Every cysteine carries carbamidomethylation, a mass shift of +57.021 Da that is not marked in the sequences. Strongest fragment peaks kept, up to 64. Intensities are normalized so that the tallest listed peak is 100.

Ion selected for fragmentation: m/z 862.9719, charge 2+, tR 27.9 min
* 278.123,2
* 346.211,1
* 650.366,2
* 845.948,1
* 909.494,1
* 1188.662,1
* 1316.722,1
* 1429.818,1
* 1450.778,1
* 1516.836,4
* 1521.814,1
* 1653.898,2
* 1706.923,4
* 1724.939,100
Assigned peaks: y4 = 346.211, y11 = 1188.662, y12 +Q = 1316.722, y13 +I = 1429.818, y14 +S = 1516.836, y15 +H = 1653.898, b6 = 650.366, b8 +MK = 909.494, b13 = 1450.778, b14 +A = 1521.814, b3-H2O = 278.123, parent = 1724.939
Rank 1: AHSIQIMKVEEIAAGK - 90%
Mods: none
Calculated mass: 1723.9291 Da
Error: +0.1 ppm
Protein: Large ribosomal subunit protein eL20 (Rpl18a, P62717)
Location: 121-136
Species: Mus musculus

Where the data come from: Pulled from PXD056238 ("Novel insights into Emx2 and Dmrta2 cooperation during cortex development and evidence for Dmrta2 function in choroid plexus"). Sample: Mus musculus. Mouse embryonic cortex was used for RIME (endogenous immunoprecipitation and mass spectrometry) to identify interaction partners of the transcription factor Emx2. The design likely compares wild-type samples against control immunoprecipitation. Digestion protease: trypsin. MS instrument: timsTOF Pro.